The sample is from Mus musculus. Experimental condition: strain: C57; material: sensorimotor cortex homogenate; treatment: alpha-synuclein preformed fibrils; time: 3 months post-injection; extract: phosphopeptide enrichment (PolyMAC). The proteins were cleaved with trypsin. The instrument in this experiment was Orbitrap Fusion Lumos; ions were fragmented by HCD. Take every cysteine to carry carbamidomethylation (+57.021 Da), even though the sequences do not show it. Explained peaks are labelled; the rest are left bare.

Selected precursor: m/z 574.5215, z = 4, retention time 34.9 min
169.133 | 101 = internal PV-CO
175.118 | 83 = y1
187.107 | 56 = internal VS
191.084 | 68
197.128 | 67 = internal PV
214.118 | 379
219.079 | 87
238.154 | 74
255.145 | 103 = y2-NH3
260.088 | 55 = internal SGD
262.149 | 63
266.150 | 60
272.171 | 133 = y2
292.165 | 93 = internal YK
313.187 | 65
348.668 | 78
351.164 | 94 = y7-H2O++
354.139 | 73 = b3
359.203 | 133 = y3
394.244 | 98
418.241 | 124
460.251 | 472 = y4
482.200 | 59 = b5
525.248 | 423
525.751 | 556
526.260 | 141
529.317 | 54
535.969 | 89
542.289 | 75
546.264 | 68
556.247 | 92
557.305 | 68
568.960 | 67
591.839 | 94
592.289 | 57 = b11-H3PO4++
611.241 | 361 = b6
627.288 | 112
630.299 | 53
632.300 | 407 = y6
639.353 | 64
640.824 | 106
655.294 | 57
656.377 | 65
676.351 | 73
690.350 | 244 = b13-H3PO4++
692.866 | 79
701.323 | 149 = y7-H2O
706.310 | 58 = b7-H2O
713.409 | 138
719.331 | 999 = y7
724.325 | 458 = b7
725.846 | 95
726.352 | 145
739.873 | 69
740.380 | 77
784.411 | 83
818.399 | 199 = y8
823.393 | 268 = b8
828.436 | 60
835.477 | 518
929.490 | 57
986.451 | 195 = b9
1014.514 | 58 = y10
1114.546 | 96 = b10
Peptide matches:
1. TDHGAEIVYKS(+79.97)PVVSGDTSPR (99%)
Error: -0.5 ppm
Explained intensity: 52%
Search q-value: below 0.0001
Species: Mus musculus
Precursor neutral mass: 2294.057 Da